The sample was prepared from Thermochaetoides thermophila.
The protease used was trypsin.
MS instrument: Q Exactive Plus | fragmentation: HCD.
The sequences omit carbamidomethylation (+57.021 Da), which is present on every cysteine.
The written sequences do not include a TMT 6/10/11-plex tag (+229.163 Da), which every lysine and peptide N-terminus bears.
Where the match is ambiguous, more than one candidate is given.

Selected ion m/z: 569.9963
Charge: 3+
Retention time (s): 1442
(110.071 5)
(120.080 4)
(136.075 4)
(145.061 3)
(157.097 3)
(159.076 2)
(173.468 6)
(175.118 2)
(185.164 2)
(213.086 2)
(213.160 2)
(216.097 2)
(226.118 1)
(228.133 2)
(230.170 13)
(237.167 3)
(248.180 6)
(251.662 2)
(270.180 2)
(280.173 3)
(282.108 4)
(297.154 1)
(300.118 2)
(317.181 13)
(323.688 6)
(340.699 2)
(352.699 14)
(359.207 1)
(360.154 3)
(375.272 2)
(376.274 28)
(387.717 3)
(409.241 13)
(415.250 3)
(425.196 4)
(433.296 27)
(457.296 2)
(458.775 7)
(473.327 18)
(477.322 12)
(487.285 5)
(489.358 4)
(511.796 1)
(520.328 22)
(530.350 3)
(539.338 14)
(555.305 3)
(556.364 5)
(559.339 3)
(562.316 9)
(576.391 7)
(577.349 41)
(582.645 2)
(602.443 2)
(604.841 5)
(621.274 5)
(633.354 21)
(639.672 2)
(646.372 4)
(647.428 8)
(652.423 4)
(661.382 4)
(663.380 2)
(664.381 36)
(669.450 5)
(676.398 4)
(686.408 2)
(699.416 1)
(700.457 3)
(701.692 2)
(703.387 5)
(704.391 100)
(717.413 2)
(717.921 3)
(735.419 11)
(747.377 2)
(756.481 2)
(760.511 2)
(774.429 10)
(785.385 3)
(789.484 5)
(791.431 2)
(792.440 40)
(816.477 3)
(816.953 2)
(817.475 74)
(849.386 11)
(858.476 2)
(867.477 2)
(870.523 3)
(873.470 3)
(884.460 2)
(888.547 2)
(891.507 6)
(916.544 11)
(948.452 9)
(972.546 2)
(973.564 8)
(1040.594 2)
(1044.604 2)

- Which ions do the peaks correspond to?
  376.274 y1; 433.296 y2; 520.328 y3; 577.349 y4; 664.381 y5; 735.419 y6; 792.440 y7; 891.507 y8; 415.250 b2; 562.316 b3; 633.354 b4; 704.391 b5; 817.475 b6; 916.544 b7; 973.564 b8; 1044.604 b9; 251.662 y3-H2O++; 559.339 y4-H2O; 280.173 y4-H2O++; 646.372 y5-H2O; 323.688 y5-H2O++; 717.413 y6-H2O; 359.207 y6-H2O++; 774.429 y7-H2O; 387.717 y7-H2O++; 676.398 a5; 789.484 a6; 888.547 a7; 145.061 int(SG); 157.097 int(VG); 159.076 int(AS); 185.164 int(LV-CO); 213.160 int(LV); 216.097 int(GAS); 228.133 int(VGA); 270.180 int(LVG); 120.080 imm F; 230.170 whole tag

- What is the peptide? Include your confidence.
  GQFAALVGASGSGK
Confidence in the match: very high, 99%
Lower-ranked matches: -
Likely also present: NIVLSGGSTLYK (3+, m/z 570.68): 457.296 b2; 539.338 y2; 556.364 b3; 652.423 y3; 669.450 b4; 756.481 b5; 870.523 b7